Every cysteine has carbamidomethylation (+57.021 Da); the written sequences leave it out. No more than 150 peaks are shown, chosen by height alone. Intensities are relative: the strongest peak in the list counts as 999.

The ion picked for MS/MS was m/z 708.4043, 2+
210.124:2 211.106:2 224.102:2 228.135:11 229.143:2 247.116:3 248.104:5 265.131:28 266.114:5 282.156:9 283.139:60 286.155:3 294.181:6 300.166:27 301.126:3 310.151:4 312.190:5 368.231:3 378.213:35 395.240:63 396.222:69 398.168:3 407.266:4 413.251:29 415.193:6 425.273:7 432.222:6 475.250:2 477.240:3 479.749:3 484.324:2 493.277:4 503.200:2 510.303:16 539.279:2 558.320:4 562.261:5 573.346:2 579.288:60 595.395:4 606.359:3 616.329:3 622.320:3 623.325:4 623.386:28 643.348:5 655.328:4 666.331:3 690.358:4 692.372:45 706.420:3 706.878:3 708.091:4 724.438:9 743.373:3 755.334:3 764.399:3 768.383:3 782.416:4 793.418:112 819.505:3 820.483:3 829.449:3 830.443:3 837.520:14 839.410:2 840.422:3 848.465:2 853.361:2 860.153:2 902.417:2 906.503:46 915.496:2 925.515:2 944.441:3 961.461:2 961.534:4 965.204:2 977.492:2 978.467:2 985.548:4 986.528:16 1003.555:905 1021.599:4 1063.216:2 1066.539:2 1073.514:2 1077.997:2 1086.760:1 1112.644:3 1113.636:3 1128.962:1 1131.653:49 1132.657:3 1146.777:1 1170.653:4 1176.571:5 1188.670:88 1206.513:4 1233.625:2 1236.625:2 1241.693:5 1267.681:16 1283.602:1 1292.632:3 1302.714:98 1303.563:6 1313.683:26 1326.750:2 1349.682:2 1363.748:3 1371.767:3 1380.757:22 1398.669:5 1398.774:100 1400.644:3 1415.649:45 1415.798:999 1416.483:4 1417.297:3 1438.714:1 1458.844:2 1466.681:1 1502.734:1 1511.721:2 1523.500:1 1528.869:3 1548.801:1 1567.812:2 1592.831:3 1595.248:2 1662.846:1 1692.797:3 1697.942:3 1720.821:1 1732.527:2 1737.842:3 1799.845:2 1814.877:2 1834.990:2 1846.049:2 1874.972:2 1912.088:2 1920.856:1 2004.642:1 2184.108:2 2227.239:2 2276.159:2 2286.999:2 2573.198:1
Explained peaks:
* 432.22 = y3
* 579.29 = y4
* 692.37 = y5
* 793.42 = y6
* 906.50 = y7
* 1003.56 = y8
* 1131.65 = y9
* 1188.67 = y10
* 1302.71 = y11
* 228.14 = b2
* 413.25 = b4
* 510.30 = b5
* 623.39 = b6
* 724.44 = b7
* 837.52 = b8
* 1112.64 = b10
* 1241.69 = b11
* 415.19 = y3-NH3
* 562.26 = y4-NH3
* 985.55 = y8-H2O
* 986.53 = y8-NH3
* 1113.64 = y9-H2O
* 1170.65 = y10-H2O
* 643.35 = y11-NH3++
* 210.12 = b2-H2O
* 211.11 = b2-NH3
* 395.24 = b4-H2O
* 396.22 = b4-NH3
* 493.28 = b5-NH3
* 606.36 = b6-NH3
* 706.42 = b7-H2O
* 819.51 = b8-H2O
* 820.48 = b8-NH3
* 595.40 = a6
* 1415.80 = parent
* 294.18 = int PIT-H2O
* 300.17 = int NGK
* 312.19 = int PIT
* 425.27 = int PITI
* 1132.66 = y9 isotope
Putative peptide: INGKPITIFQER
Confidence: 99%
Calculated mass: 1414.7932 Da
Precursor mass error: +0.6 ppm
Bonds covered: 11 of 11
Peptide ends: one end was not made by the enzyme
Stretches of unproven order: none

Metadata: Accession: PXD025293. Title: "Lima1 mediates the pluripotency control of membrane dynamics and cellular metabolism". The specimen is from Mus musculus. Sample details: treatment: proximity-dependent biotinylation of Lima1 interactors; extract: anti-biotin antibody enrichment of biotinylated peptides. The sample was digested using trypsin. The peptides were measured on timsTOF Pro. These are deconvoluted peaks, so an ion of higher charge, the precursor included, can appear at its 1+ m/z.